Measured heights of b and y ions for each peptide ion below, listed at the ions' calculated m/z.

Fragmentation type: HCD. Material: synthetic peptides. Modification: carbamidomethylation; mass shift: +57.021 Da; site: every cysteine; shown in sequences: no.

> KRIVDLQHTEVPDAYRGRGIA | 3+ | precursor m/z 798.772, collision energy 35
285.203 9 b2+
396.727 13 y7++
398.287 3 b3+
432.246 100 y8++
473.283 14 y5+
495.796 19 b8++
497.356 4 b4+
538.286 16 y10++
546.320 20 b9++
587.820 41 y11++
610.841 36 b10++
612.383 48 b5+
660.375 19 b11++
702.865 4 y13++
725.467 5 b6+
771.395 15 y14++
853.525 21 b7+
863.485 16 y8+
883.465 6 b15++
891.966 38 y16++
949.479 6 y17++
978.512 4 y9+
999.014 5 y18++
1055.556 14 y19++
1075.564 13 y10+
1220.675 9 b10+

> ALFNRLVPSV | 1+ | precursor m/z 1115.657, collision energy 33
185.128 10 b2+
302.171 31 y3+
332.197 14 b3+
446.240 17 b4+
602.341 100 b5+
715.425 37 b6+
784.468 11 y7+
814.493 72 b7+
931.536 7 y8+
998.578 21 b9+

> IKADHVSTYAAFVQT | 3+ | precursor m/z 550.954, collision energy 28
120.066 23 y1+
242.186 2 b2+
248.124 15 y2+
283.158 2 b5++
332.692 2 b6++
347.193 2 y3+
376.208 4 b7++
426.732 2 b8++
494.261 4 y4+
508.264 5 b9++
565.298 13 y5+
579.301 100 b11++
652.835 77 b12++
664.378 4 b6+
702.370 14 b13++
751.410 2 b7+
766.399 3 b14++
852.457 2 b8+
1015.521 2 b9+
1086.547 3 y10+
1157.595 22 b11+
1304.663 8 b12+
1403.732 1 b13+

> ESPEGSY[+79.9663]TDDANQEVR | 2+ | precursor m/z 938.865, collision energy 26
175.119 3 y1+
274.187 3 y2+
403.230 3 y3+
443.177 1 b4+
500.199 1 b5+
531.289 3 y4+
645.331 4 y5+
716.369 4 y6+
717.780 4 y12++
830.260 2 b7+
830.828 100 y14++
874.344 5 y15++
946.422 4 y8+
1047.470 9 y9+
1290.500 5 y10+
1377.532 4 y11+
1434.553 8 y12+

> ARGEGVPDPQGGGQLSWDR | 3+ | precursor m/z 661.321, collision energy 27
175.119 6 y1+
290.146 3 y2+
334.180 1 b7++
391.693 1 b8++
414.210 3 b4+
440.220 4 b9++
471.231 3 b5+
476.225 8 y3+
488.236 2 y9++
504.249 4 b10++
532.760 7 b11++
552.265 2 y10++
561.270 3 b12++
563.257 22 y4+
570.299 73 b6+
589.781 3 b13++
600.791 81 y11++
653.810 3 b14++
658.305 1 y12++
667.352 1 b7+
676.341 16 y5+
706.831 19 y13++
753.868 2 b16++
782.379 100 b8+
804.400 5 y6+
861.421 8 y7+
879.432 4 b9+
918.443 16 y8+
975.464 63 y9+
1007.490 7 b10+
1064.512 2 b11+
1103.523 7 y10+
1178.555 1 b13+
1200.576 7 y11+
1315.603 1 y12+

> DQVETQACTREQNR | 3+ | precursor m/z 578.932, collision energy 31
175.119 3 y1+
244.093 57 b2+
343.161 7 b3+
402.210 1 y6++
417.220 2 y3+
482.225 4 y7++
517.743 12 y8++
546.263 1 y4+
573.251 4 b5+
581.773 12 y9++
632.297 50 y10++
696.818 100 y11++
746.352 100 y12++

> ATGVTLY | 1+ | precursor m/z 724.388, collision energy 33
173.092 58 b2+
182.081 35 y1+
230.114 52 b3+
295.165 46 y2+
329.182 81 b4+
396.213 25 y3+
430.230 100 b5+
543.314 40 b6+

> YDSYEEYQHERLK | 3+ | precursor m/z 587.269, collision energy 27
279.098 26 b2+
366.130 4 b3+
416.298 2 y3+
487.264 4 y7++
545.341 3 y4+
551.786 7 y8++
616.307 19 y9++
682.399 5 y5+
697.839 19 y10++
741.355 100 y11++
798.868 57 y12++
810.458 2 y6+
973.521 2 y7+
1102.564 2 y8+
1231.607 1 y9+

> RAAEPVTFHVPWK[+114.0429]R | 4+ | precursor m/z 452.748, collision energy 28
214.616 2 b4++
228.146 3 b2+
263.143 6 b5++
299.183 34 b3+
350.698 15 y4++
363.201 1 b7++
395.549 1 y8+++
400.232 13 y5++
417.257 4 y2+
428.225 100 b4+
460.923 10 y10+++
468.762 17 y6++
505.264 3 b9++
525.278 20 b5+
542.296 8 y7++
554.799 3 b10++
592.820 52 y8++
603.336 4 y3+
624.346 5 b6+
642.354 16 y9++
690.880 22 y10++
700.389 80 y4+
799.457 14 y5+
872.462 1 b8+
936.516 5 y6+

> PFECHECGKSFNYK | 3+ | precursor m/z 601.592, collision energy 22
147.113 9 y1+
245.128 20 b2+
310.176 6 y2+
336.134 3 b5++
374.171 10 b3+
400.655 5 b6++
480.671 8 b7++
502.237 12 y8++
566.758 8 y9++
573.229 10 b9++
635.288 13 y10++
658.320 10 y5+
671.261 6 b5+
715.303 25 y11++
747.300 4 b12++
779.824 100 y12++
800.303 6 b6+
828.832 15 b13++
843.436 5 y7+
853.359 68 y13++
1003.467 5 y8+

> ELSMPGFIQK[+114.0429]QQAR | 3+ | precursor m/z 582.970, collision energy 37
175.119 25 y1+
243.134 14 b2+
246.156 21 y2+
330.166 10 b3+
374.215 24 y3+
436.738 4 y6++
493.281 5 y7++
502.273 51 y4+
566.815 4 y8++
595.325 7 y9++
643.852 63 y10++
744.411 65 y5+
872.470 100 y6+
985.554 51 y7+
1132.622 15 y8+
1189.644 42 y9+
1286.696 16 y10+

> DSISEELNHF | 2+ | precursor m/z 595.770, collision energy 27
166.086 6 y1+
203.066 13 b2+
303.145 10 y2+
316.150 6 b3+
403.182 5 b4+
417.188 8 y3+
438.198 1 y7++
494.740 8 y8++
530.272 9 y4+
659.315 16 y5+
788.357 23 y6+
875.389 100 y7+
988.473 11 y8+

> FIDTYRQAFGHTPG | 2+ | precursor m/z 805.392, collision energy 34
173.092 80 y2+
261.160 13 b2+
274.140 23 y3+
376.187 8 b3+
477.234 5 b4+
617.802 3 y11++
668.825 28 b11++
719.349 23 b12++
796.399 70 b6+
924.457 5 b7+
995.495 14 b8+
1133.549 7 y10+
1142.563 24 b9+
1199.584 100 b10+
1336.643 12 b11+
1349.623 9 y12+
1437.691 3 b12+

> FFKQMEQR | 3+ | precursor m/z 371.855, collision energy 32
175.119 29 y1+
303.178 64 y2+
410.211 21 y6++
432.220 23 y3+
551.298 11 b4+
563.261 56 y4+
691.319 100 y5+